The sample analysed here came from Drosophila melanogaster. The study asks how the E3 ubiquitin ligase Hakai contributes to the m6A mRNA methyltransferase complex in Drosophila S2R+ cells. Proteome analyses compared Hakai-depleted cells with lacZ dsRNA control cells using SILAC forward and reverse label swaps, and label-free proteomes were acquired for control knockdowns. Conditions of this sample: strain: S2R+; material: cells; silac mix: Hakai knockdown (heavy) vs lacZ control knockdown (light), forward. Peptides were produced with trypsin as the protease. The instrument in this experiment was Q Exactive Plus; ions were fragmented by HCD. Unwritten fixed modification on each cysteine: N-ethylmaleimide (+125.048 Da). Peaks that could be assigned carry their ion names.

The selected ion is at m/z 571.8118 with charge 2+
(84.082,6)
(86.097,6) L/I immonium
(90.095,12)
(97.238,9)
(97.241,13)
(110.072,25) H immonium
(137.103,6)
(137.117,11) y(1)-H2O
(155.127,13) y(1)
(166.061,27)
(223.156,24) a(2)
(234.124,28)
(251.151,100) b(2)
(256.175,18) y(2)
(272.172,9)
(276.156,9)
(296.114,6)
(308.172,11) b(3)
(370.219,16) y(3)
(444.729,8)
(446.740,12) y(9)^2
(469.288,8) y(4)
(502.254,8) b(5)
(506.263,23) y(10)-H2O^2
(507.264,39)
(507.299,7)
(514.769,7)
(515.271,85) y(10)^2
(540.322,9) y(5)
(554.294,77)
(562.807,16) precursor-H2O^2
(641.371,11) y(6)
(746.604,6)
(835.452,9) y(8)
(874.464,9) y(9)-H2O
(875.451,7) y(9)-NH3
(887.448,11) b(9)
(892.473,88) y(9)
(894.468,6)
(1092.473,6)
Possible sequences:
1. LHGGHTAVNTK[+8.0142]: 99%
Modified residues: a heavy SILAC label on K11 | Precursor mass error: +0.6 ppm | Cleavages seen: 9 of 10 | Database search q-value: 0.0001 | Precursor neutral mass: 1141.609 Da